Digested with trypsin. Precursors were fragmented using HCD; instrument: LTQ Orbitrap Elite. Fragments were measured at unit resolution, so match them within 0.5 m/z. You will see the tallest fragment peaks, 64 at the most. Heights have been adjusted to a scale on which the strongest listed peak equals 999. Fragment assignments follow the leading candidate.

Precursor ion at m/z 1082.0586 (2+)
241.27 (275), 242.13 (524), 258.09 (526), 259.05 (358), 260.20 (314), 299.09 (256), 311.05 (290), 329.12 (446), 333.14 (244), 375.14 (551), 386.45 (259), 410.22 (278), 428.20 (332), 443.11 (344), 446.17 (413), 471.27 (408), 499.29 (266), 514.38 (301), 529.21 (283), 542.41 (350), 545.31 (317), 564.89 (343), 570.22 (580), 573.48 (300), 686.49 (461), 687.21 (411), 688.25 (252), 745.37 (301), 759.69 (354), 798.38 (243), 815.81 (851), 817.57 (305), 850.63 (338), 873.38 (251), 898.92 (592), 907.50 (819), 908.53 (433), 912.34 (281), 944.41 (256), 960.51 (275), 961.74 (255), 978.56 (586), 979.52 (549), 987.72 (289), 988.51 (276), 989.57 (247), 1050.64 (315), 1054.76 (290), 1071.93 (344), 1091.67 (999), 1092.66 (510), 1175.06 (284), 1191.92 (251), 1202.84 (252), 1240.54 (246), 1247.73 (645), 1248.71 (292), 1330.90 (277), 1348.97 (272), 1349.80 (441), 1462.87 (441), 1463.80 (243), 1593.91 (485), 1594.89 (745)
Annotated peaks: b3 at 242.13 | y3 at 375.14 | b5 at 499.29 | b6 at 570.22 | y5 at 573.48 | y6 at 687.21 | b8-NH3 at 798.38 | y7 at 850.63 | y8 at 907.50 | y8 isotope at 908.53 | y9-H2O at 960.51 | y9 at 978.56 | y10 at 1091.67 | y10 isotope at 1092.66 | y12 at 1247.73 | y12 isotope at 1248.71 | y13-H2O at 1330.90 | y13 at 1348.97 | y14 at 1462.87 | y14 isotope at 1463.80 | y15 at 1593.91
ID: AGIQEAMNTGVLAGYNVVDIK
Reliability: 99%
Other possibilities: none in contention
Modifications: none
Molecular formula: C94H155N25O31S
Monoisotopic mass: 2162.1042 Da
Mass error: -0.7 ppm
Protein match: Elongation factor G (fusA, B8I5N7)
Organism: Ruminiclostridium cellulolyticum
Observed mass: 2162.103 Da